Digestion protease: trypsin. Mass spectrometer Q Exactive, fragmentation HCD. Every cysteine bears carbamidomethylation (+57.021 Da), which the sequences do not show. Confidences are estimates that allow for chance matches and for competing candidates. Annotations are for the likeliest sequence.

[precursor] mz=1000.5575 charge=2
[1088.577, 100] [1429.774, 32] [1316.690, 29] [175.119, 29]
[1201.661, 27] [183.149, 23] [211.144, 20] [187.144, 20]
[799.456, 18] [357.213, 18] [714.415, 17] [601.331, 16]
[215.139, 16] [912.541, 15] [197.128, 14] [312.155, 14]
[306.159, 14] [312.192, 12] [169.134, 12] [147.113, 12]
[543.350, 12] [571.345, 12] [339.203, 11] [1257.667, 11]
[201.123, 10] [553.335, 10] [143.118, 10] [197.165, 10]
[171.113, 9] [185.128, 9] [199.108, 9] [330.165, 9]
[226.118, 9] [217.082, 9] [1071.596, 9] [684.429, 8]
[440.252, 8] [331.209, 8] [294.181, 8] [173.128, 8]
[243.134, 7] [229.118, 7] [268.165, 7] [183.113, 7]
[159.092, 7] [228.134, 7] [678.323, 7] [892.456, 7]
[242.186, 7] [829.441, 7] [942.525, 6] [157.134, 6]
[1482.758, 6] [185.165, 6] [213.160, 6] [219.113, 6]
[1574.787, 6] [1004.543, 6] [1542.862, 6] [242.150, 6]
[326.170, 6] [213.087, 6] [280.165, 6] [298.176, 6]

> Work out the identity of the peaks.
y1 +R: 175.119
y3 +VG: 331.209
y6 +SME: 678.323
y8 +TI: 892.456
y10 +PV: 1088.577
y11 +I: 1201.661
y11 2+: 601.331
y12 +D: 1316.690
y13 +L: 1429.774
y14 +I: 1542.862
b2 +KL: 242.186
b3 +D: 357.213
b5 +TI: 571.345
b6 +L: 684.429
b7 +D: 799.456
b8 +I: 912.541
b3-H2O: 339.203
b4-H2O: 440.252
b5-H2O: 553.335
a5: 543.350
internal PV-CO: 169.134
internal VT-CO: 173.128
internal VT-H2O: 183.113
internal IP-CO: 183.149
internal TI-CO: 187.144
internal PV: 197.128
internal VT: 201.123
internal IP: 211.144
internal TI: 215.139
internal DT: 217.082
internal LD: 229.118
internal PVT-H2O: 280.165
internal PVT: 298.176
internal LDT-H2O: 312.155
internal DIP: 326.170
internal LDT: 330.165

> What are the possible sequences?
1) KLDTILDIPVTISMEVGR [0.99]

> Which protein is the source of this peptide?
Flagellar motor switch protein FliN (fliN, B6EJD0), residues 44 to 61.

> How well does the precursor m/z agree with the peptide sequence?
Theoretical m/z = 1000.5585, thus error = -1.0 ppm.